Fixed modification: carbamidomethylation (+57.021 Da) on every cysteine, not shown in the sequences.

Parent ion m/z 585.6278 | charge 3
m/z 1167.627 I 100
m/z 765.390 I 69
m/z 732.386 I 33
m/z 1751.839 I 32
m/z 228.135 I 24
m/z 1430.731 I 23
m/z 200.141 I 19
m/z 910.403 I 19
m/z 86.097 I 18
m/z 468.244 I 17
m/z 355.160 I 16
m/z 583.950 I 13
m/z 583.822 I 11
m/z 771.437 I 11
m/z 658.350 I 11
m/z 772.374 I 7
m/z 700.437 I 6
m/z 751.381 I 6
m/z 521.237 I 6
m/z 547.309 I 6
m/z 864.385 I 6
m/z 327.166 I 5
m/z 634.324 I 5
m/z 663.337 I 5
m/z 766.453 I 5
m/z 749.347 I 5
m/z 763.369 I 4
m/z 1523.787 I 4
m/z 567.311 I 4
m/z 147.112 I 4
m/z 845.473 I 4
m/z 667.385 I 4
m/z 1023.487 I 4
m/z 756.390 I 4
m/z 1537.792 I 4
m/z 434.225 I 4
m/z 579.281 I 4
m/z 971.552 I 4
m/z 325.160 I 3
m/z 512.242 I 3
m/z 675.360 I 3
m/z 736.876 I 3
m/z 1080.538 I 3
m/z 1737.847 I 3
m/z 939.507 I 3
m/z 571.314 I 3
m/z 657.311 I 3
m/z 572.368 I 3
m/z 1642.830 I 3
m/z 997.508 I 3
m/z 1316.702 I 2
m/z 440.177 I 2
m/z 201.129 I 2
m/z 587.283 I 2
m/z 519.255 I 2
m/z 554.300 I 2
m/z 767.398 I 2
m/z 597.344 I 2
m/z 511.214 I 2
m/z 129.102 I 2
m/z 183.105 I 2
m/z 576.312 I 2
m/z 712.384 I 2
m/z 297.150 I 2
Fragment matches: 86.10 = imm L/I, 129.10 = y(1)-H2O, 147.11 = y(1), 200.14 = y(2)-H2O, 434.23 = y(4), 440.18 = b(5), 511.21 = b(6), 512.24 = b(10)++, 547.31 = y(5), 658.35 = y(12)++, 675.36 = y(6), 732.39 = y(7), 751.38 = y(14)++, 845.47 = y(8), 910.40 = b(9), 1023.49 = b(10), 1430.73 = y(13)
Rank 1: [-17.0265]-QAAADANRELGQLSEAK - very strong, 99%
PTMs: cyclisation to pyroglutamate on the N-terminus; Formula: C72H119N23O28; Theoretical neutral mass: 1753.8595 Da; Mass error: +1.2 ppm; Share of listed intensity explained: 28%; Bond coverage: 10 of 16; Order not shown by the fragments: Q1-A3, N7-E9, S14-A16

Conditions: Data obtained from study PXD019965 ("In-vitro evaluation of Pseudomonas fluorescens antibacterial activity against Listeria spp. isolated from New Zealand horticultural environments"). Sample organism: Pseudomonas fluorescens. Experimental condition: material: cells; medium: BHI broth; time: 24 h growth; extract: whole-cell lysate, tryptic digest. Digestion was done with trypsin. Acquired on TripleTOF 6600.